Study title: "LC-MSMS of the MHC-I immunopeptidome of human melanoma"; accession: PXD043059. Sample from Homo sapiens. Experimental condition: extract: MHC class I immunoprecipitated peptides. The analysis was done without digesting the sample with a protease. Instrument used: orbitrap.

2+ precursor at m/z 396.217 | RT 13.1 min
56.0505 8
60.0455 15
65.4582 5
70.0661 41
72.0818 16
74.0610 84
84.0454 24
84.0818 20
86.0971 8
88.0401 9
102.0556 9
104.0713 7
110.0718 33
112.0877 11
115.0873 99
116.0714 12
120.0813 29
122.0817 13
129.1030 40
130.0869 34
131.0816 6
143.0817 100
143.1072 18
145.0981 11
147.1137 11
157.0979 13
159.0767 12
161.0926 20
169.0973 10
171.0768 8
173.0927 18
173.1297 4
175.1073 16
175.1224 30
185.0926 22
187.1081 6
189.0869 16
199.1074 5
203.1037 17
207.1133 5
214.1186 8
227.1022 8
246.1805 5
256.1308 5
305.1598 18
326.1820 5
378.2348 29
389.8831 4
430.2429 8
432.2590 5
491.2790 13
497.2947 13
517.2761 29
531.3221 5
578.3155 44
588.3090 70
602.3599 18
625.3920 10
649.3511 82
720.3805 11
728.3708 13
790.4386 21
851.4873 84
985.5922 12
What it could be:
1. AAASSSAVK (confident)
Molecular formula: C32H58N10O13; Calculated mass: 790.4185 Da; Intensity explained: 36%; Backbone bonds with an ion: 6 of 8; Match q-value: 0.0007; Precursor neutral mass: 790.419 Da; Order taken from the database: S5-A7
Fragment matches:
147.1137	y1 +K
246.1805	y2 +V
491.2790	y5 +SSA
578.3155	y6 +S
649.3511	y7 +A
720.3805	y8 +A
143.0817	b2 +AA
214.1186	b3 +A
129.1030	y1-H2O
130.0869	y1-NH3
115.0873	a2
60.0455	immonium S
72.0818	immonium V
84.0818	immonium K-NH3